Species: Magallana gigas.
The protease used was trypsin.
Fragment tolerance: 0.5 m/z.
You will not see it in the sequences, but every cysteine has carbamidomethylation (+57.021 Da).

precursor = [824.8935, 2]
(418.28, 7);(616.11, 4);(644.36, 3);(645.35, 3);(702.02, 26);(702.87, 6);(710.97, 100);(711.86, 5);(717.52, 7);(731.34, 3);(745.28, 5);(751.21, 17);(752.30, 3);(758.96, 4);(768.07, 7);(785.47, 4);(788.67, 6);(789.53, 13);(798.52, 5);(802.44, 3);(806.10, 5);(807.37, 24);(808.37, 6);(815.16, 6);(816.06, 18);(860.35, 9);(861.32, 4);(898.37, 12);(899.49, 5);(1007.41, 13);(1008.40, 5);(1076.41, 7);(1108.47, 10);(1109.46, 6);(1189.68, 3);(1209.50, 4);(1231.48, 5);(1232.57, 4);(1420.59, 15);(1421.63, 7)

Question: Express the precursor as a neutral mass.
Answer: Subtract 1.00728 from the m/z and multiply the result by 2: 1647.772 Da.

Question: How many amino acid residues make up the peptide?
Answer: A total of 14 residues.

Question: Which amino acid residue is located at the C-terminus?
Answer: K (lysine).

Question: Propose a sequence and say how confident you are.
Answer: NNPNTTFDEDQLLK
P(correct): 99%
Other candidates: none found

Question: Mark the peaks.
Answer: 745.28 y6; 860.35 y7; 1007.41 y8; 1108.47 y9; 1209.50 y10; 1420.59 y12; 710.97 y12++; 702.02 y12-H2O++; 816.06 p-H2O++; 861.32 y7 iso1; 1008.40 y8 iso1; 1109.46 y9 iso1; 1421.63 y12 iso1

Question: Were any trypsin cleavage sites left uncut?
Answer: There are none.

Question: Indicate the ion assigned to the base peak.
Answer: m/z 710.97 is labelled y12++, which refers to the last 12 residues (PNTTFDEDQLLK), charge 2+.

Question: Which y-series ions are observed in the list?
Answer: y6, y7, y8, y9, y10 and y12.

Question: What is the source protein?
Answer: Cytochrome P450 2C8 (CGI_10007796, K1R737), residues 276 to 289 (other genes whose proteins hold it: 5).